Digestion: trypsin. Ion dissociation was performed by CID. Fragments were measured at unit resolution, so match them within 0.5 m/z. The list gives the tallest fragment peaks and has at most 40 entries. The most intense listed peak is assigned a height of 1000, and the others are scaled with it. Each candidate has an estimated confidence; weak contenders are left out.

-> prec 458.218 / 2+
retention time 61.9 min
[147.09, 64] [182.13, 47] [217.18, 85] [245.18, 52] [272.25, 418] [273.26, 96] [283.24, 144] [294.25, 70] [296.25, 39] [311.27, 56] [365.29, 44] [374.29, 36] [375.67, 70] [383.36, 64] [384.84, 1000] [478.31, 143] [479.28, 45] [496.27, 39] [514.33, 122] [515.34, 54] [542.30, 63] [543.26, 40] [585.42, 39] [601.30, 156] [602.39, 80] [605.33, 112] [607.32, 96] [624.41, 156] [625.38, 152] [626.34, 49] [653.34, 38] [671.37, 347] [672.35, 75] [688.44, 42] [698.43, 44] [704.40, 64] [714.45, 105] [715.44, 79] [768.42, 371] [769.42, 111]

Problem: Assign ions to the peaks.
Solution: 147.09: y1; 217.18: a2; 245.18: b2; 294.25: y2; 374.29: b3; 384.84: y6^2; 542.30: y4; 605.33: b5-NH3; 653.34: y5-H2O; 671.37: y5; 672.35: y5 isotope; 768.42: y6

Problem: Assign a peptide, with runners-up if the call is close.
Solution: FPEM[Oxidation]TFK
Match probability: 0.99